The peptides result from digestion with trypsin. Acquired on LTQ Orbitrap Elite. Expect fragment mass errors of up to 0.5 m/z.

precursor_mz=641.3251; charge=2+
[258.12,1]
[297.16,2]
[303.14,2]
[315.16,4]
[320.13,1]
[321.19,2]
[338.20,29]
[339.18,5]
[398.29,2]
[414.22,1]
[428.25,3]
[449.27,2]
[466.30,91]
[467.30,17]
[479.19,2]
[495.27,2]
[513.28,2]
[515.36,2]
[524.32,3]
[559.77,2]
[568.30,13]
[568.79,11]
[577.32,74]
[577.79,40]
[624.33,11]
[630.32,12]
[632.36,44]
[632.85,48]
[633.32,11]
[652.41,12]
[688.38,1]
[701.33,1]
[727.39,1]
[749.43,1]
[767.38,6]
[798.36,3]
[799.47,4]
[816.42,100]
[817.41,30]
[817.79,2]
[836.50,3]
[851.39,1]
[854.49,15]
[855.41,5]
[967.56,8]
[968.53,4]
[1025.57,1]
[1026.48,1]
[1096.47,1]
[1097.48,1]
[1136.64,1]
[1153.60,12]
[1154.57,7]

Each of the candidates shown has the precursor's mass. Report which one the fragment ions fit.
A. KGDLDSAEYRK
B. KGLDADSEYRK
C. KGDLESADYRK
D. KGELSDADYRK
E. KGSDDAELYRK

The answer is D, KGELSDADYRK.

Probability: 0.99
Interpreted peaks:
y2: 303.14
y3: 466.30
y5: 652.41
y6: 767.38
y7: 854.49
y8: 967.56
y10: 1153.60
y10^2: 577.32
b3: 315.16
b4: 428.25
b5: 515.36
b6: 630.32
b8: 816.42
y3-17: 449.27
y6-18: 749.43
y7-18: 836.50
b3-18: 297.16
b8-18: 798.36
b8-17: 799.47
b10^2 or y10-18^2: 568.30
p-18^2: 632.36
y3 13C: 467.30
b8 13C: 817.41
y7 13C: 855.41
y8 13C: 968.53
y10 13C: 1154.57